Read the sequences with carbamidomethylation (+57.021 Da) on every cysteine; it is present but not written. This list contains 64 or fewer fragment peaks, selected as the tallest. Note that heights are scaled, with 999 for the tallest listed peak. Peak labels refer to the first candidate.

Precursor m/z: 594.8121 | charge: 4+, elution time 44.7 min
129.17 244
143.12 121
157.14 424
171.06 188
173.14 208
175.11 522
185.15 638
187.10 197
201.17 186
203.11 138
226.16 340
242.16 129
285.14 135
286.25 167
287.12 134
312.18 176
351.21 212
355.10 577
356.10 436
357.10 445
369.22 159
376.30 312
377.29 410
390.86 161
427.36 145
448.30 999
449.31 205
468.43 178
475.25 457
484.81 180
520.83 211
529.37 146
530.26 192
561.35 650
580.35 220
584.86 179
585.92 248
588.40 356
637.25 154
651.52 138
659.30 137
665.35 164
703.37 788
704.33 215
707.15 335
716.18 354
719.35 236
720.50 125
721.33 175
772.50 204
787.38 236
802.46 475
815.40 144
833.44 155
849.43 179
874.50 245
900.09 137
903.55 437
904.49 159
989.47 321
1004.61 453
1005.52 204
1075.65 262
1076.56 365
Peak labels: 157.14 (y1-H2O), 175.11 (y1), 377.29 (y3), 448.30 (y4), 449.31 (y4 isotope), 561.35 (y5), 665.35 (b12++), 703.37 (b6-H2O), 716.18 (y14++ or b13++), 719.35 (y7), 720.50 (y7 isotope), 721.33 (b6), 772.50 (b14++), 815.40 (y8-H2O), 833.44 (y8), 849.43 (b7)
Likeliest peptide: YRDDNGKPQIAATLNGTLATTR
Reliability: 99%
Formula: C100H166N32O35
Theoretical neutral mass: 2375.2193 Da
Error: -0.0 ppm
Backbone bonds with an ion: 9 of 21
Protein's organism: Mycolicibacterium smegmatis

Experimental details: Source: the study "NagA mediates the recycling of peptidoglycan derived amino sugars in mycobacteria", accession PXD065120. Sample: Mycolicibacterium smegmatis. Sample details: material: whole cells; medium: Middlebrook 7H9; time: mid-exponential phase (OD600 0.8); genotype: wild type. The peptides result from digestion with trypsin. Measurements were performed with Orbitrap Fusion as the instrument. Expect fragment mass errors of up to 0.5 m/z.